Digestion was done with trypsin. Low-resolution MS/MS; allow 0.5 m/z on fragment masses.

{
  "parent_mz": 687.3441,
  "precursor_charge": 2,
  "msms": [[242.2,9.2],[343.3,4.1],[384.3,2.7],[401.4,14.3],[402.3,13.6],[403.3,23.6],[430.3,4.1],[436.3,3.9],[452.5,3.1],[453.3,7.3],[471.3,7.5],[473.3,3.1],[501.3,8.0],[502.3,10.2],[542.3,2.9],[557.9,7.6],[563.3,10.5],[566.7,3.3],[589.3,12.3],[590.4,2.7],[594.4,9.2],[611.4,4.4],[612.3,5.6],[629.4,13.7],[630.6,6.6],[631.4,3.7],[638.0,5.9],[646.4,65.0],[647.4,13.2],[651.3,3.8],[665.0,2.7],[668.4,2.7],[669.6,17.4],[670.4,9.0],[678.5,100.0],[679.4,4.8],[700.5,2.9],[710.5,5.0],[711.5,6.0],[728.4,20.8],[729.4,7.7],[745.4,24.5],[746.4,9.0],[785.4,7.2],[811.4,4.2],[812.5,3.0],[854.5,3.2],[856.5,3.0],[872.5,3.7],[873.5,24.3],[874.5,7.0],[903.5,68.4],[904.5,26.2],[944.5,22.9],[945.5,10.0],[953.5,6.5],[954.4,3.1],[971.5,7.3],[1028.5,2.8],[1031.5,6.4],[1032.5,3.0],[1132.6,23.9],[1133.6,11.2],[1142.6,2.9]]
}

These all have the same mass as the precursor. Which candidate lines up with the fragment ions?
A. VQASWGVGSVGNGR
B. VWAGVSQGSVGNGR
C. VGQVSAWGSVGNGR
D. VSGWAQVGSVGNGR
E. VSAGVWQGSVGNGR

VSGWAQVGSVGNGR, option D.

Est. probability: 90%
Marked peaks: {"678.5": "precursor-18^2", "646.4": "y7", "745.4": "y8", "873.5": "y9", "403.3": "y4", "944.5": "y10", "728.4": "b7", "629.4": "b6", "647.4": "y7 M+1", "589.3": "y6", "502.3": "y5", "945.5": "y10 M+1", "594.4": "y12^2", "746.4": "y8 M+1", "501.3": "b5", "729.4": "b7 M+1", "971.5": "b10", "785.4": "b8", "874.5": "y9 M+1", "630.6": "b6 M+1", "953.5": "b10-18", "711.5": "b7-17", "638.0": "y13^2", "612.3": "b6-17", "710.5": "b7-18", "611.4": "b6-18", "430.3": "b4", "872.5": "b9", "854.5": "b9-18", "473.3": "a5", "856.5": "y9-17", "1142.6": "b12", "1028.5": "b11", "590.4": "y6 M+1"}